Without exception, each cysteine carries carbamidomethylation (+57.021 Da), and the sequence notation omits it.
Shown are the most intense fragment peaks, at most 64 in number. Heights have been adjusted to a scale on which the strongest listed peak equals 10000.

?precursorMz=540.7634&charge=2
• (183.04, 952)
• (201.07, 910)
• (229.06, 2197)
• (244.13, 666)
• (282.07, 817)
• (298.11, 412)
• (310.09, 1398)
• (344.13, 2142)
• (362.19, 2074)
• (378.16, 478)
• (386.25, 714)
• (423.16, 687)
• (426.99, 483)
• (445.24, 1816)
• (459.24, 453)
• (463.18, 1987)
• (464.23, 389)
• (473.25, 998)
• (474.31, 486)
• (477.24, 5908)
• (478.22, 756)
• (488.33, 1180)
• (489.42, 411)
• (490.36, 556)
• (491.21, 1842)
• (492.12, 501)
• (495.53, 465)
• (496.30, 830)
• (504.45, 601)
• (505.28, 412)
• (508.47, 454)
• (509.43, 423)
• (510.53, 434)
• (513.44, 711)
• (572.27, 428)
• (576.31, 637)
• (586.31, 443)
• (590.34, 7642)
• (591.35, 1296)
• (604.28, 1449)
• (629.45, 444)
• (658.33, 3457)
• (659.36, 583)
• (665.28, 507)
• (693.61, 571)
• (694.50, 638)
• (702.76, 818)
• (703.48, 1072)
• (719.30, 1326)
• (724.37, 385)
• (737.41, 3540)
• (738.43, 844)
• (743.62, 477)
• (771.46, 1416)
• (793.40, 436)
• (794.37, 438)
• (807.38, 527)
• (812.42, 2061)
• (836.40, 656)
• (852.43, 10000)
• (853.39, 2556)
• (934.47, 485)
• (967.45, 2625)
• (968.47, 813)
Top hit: LDDFLDSQK
Confidence: confident
Other contenders: none
Molecular formula: C47H73N11O18; Share of listed intensity explained: 64%; Backbone bonds with an ion: 7 of 8; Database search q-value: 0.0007; Protein match: DUF1410 domain-containing protein (mhp446, Q600K9); Residues: 1018-1026; Protein's organism: Mesomycoplasma hyopneumoniae; Measured neutral mass: 1079.512 Da
Ions assigned:
* 852.43 = y7+
* 590.34 = y5+
* 477.24 = y4+
* 737.41 = y6+
* 967.45 = y8+
* 853.39 = y7+ isotope
* 229.06 = b2+
* 344.13 = b3+
* 362.19 = y3+
* 463.18 = a4+
* 491.21 = b4+
* 604.28 = b5+
* 719.30 = b6+
* 591.35 = y5+ isotope
* 473.25 = b4-H2O+
* 201.07 = a2+
* 738.43 = y6+ isotope
* 968.47 = y8+ isotope
* 478.22 = y4+ isotope
* 576.31 = a5+
* 492.12 = b4+ isotope
* 934.47 = b8+
* 459.24 = y4-H2O+
* 586.31 = b5-H2O+
* 572.27 = y5-H2O+

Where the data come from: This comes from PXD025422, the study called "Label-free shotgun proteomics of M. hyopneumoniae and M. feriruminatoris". The study covers Mesomycoplasma hyopneumoniae 232 and Mycoplasma feriruminatoris. The proteins underwent trypsin digestion. The fragmentation method was CID, and the measurements were made on LTQ Orbitrap Velos. The fragment scans are low resolution (about ±0.5 m/z).